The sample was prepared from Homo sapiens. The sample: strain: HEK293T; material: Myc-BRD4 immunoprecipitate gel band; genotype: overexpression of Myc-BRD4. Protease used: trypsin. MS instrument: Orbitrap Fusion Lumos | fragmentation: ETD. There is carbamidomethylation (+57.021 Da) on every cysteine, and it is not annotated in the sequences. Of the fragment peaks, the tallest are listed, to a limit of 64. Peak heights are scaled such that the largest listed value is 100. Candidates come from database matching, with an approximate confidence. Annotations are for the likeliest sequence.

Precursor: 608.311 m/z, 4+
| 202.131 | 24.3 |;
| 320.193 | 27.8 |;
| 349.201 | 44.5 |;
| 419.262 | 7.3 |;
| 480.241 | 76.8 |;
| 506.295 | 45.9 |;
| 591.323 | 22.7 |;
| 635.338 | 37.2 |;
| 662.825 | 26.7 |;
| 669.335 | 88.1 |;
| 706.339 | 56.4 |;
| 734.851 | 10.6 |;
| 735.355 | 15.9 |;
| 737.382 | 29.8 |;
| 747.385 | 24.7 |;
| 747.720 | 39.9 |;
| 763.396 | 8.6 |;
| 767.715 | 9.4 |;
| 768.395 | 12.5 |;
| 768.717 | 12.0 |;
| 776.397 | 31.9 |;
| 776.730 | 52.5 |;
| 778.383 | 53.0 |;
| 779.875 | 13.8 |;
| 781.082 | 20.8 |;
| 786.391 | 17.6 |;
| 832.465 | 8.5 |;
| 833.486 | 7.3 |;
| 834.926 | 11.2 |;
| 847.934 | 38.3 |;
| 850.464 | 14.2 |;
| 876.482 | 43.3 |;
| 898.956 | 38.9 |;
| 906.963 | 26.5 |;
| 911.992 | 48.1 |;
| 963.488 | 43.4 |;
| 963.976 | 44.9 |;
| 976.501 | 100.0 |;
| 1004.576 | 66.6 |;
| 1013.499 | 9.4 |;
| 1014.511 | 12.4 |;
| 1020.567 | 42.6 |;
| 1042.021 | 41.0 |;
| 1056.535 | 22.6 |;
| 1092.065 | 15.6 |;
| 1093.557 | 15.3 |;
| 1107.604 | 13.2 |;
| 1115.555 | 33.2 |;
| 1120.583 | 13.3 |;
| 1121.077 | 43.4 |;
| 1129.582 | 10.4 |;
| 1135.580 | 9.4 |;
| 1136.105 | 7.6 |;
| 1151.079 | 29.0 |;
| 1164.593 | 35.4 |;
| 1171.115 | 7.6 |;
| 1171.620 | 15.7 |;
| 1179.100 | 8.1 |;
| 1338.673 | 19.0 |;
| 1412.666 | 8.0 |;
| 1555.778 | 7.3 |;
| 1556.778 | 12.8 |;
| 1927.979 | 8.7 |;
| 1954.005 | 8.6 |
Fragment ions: z2+ 202.131; c3+ 320.193; z3+ 349.201; c4+ 419.262; z4+ 480.241; c5+ 506.295; c6+ 635.338; c11++ 662.825; c12++ 706.339; c13++ 734.851; c13++ isotope 735.355; z6+ 737.382; z19+++ 747.385; z19+++ isotope 747.720; c7+ 763.396; c20+++ 767.715; z20+++ 776.397; z20+++ isotope 776.730; z13++ 778.383; z14++ 834.926; c15++ 847.934; z7+ 850.464; c8+ 876.482; z15++ 898.956; c17++ 976.501; c9+ 1004.576; z9+ 1020.567; c18++ 1042.021; z18++ 1056.535; z10+ 1107.604; c19++ 1115.555; z19++ 1120.583; c20++ 1151.079
Interpretation: SSKVSEQLKCCSGILKEMFAK
Estimated confidence: very high, 99%
Modified residues: only the fixed ones
Chemical formula: C103H176N28O33S3
Bonds covered: 18 of 20
From protein: Bromodomain-containing protein 4 (BRD4, O60885)
Observed mass: 2429.215 Da
Order not fixed by the main ion series: K16-E17